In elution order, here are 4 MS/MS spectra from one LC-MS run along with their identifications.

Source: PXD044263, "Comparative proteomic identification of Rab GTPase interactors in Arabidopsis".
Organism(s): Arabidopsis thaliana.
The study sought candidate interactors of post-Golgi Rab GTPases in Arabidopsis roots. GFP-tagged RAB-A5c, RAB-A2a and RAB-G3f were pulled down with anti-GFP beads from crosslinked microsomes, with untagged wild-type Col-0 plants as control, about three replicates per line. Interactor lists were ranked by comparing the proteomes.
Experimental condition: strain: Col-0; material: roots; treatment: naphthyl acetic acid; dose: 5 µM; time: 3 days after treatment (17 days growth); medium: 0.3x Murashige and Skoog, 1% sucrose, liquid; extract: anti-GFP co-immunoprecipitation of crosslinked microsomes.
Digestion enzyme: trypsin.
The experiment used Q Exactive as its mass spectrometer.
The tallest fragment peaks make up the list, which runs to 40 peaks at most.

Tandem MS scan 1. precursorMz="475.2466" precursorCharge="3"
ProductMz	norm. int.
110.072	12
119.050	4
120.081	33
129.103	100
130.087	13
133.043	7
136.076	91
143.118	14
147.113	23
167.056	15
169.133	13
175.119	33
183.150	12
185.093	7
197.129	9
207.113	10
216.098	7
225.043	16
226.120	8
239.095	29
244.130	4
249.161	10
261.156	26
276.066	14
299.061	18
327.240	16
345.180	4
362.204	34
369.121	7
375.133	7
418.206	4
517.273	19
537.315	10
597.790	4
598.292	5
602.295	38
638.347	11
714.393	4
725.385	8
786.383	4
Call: KVVC[Carbamidomethyl]DPSYLTNK [0.99]
Assigned peaks:
| m/z | ion |
|---|---|
| 129.103 | y1-H2O |
| 130.087 | y1-NH3 |
| 133.043 | Imm-C(cam) |
| 136.076 | Imm-Y |
| 147.113 | y1 |
| 244.130 | y2-NH3 |
| 261.156 | y2 |
| 327.240 | b3 |
| 345.180 | y3-NH3 |
| 362.204 | y3 |
| 375.133 | internal VC[Carbamidomethyl]D |
| 602.295 | b5 |
| 638.347 | y5 |
| 725.385 | y6 |
| 786.383 | b7 |

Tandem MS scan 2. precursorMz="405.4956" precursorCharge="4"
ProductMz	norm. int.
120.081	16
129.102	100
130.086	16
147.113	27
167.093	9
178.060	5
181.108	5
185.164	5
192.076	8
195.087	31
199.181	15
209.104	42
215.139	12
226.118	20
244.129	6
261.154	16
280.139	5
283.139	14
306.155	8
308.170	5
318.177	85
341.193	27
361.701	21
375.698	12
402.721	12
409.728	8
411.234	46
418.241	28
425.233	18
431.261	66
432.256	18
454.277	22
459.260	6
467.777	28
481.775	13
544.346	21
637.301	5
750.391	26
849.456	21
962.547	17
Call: AHADKNIVIILIGNK [0.99]
Assigned peaks:
| m/z | ion |
|---|---|
| 129.102 | y1-H2O |
| 130.086 | y1-NH3 |
| 147.113 | y1 |
| 181.108 | a2 |
| 209.104 | b2 |
| 244.129 | y2-NH3 |
| 261.154 | y2 |
| 280.139 | b3 |
| 318.177 | y3 |
| 375.698 | b7++ |
| 425.233 | b8++ |
| 431.261 | y4 |
| 481.775 | b9++ |
| 544.346 | y5 |
| 637.301 | b6 |
| 750.391 | b7 |
| 849.456 | b8 |
| 962.547 | b9 |

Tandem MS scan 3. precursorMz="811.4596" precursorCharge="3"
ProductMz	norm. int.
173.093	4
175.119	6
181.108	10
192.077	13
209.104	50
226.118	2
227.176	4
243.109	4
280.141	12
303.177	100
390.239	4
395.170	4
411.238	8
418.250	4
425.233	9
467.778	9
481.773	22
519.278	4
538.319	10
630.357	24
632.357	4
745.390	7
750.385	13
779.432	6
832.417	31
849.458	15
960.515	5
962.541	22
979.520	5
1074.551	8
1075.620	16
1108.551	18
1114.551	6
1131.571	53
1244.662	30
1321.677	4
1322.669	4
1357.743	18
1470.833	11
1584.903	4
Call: AHADKNIVIILIGNKSDLVDQR [0.99]
Assigned peaks:
| m/z | ion |
|---|---|
| 175.119 | y1 |
| 181.108 | a2 |
| 209.104 | b2 |
| 227.176 | internal II |
| 280.141 | b3 |
| 303.177 | y2 |
| 395.170 | b4 |
| 425.233 | b8++ |
| 481.773 | b9++ |
| 538.319 | b10++ |
| 630.357 | y5 |
| 745.390 | y6 |
| 750.385 | b7 |
| 832.417 | y7 |
| 849.458 | b8 |
| 960.515 | y8 |
| 962.541 | b9 |
| 1074.551 | y9 |
| 1075.620 | b10 |
| 1114.551 | y10-NH3 |
| 1131.571 | y10 |
| 1244.662 | y11 |
| 1357.743 | y12 |
| 1470.833 | y13 |
Another precursor seems to contribute: TAQNVEEAFIETAAK [z=2] - b2 173.093, y5 519.278, y6 632.357, y7 779.432, y10 1108.551

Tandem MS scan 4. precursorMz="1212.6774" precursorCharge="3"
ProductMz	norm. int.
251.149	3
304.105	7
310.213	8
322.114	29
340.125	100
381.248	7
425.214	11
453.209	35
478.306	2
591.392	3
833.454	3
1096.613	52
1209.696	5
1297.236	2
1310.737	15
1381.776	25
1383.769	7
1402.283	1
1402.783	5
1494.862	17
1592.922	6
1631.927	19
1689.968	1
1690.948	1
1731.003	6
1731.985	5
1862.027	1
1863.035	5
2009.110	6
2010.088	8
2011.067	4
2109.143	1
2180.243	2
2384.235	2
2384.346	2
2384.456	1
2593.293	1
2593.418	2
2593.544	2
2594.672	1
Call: DSHIPVLAPLPIGFAVFMVHLATIPITGTGINPAR [0.90]
Assigned peaks:
| m/z | ion |
|---|---|
| 251.149 | internal HI |
| 310.213 | internal IPV |
| 322.114 | b3-H2O |
| 340.125 | b3 |
| 381.248 | internal PVLA |
| 425.214 | a4 |
| 453.209 | b4 |
| 833.454 | b8 |
| 1096.613 | y11 |
| 1209.696 | y12 |
| 1297.236 | y25++ |
| 1310.737 | b13 |
| 1381.776 | y14 |
| 1402.283 | y27++ |
| 1494.862 | y15 |
| 1631.927 | y16 |
| 1731.003 | y17 |
| 1862.027 | y18 |
| 2009.110 | y19 |
| 2593.418 | y25 |